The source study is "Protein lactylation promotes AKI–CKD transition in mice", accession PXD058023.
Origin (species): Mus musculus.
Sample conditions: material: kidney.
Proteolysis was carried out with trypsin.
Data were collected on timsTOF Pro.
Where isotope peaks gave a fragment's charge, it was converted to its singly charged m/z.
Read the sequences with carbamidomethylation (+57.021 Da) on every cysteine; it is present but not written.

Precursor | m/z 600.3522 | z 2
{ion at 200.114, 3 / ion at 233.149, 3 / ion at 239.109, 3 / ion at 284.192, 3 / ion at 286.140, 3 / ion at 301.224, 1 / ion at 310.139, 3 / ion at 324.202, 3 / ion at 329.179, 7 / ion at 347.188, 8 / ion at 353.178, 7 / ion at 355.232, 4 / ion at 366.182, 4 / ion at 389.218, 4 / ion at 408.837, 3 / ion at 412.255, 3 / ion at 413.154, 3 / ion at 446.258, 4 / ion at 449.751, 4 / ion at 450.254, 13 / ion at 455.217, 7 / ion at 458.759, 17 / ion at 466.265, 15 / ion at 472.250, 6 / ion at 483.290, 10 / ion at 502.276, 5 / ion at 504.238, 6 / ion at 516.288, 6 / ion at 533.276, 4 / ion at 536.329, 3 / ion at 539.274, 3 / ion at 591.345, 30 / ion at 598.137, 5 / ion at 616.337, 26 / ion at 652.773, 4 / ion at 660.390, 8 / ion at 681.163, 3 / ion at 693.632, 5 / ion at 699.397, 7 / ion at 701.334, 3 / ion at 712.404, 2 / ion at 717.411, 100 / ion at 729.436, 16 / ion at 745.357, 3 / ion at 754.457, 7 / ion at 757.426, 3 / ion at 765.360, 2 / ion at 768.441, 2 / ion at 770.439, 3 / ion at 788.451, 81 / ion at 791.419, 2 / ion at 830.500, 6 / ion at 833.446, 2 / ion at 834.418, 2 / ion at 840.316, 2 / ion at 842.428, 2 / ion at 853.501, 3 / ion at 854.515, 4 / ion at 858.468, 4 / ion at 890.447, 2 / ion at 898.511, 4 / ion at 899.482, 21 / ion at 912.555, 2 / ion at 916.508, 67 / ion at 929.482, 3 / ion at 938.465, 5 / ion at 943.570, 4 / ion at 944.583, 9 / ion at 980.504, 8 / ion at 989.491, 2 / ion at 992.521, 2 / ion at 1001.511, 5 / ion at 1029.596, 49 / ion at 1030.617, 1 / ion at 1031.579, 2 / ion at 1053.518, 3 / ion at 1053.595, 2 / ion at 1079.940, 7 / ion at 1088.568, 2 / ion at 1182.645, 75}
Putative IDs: {"GLIQAGK(hib)VEAK": 0.90}
Elemental formula: C53H94N14O17; Monoisotopic mass: 1198.6921 Da; Precursor mass error: -1.9 ppm; Intensity explained: 59%; Cleavages seen: 8 of 10; Source protein: Pyrroline-5-carboxylate reductase 3 (Pycr3, Q9DCC4); Taxon: Mus musculus; Observed mass: 1198.690 Da
Marked peaks: 347.19 y3, 446.26 y4, 660.39 y5, 717.41 y6, 788.45 y7, 916.51 y8, 458.76 y8^2, 1029.60 y9, 284.19 b3, 412.26 b4, 483.29 b5, 754.46 b7, 853.50 b8, 1053.60 b10, 329.18 y3-18, 699.40 y6-18, 770.44 y7-18, 898.51 y8-18, 899.48 y8-17, 449.75 y8-18^2, 466.27 b5-17, 591.35 precursor-18^2, 355.23 int(LIQ)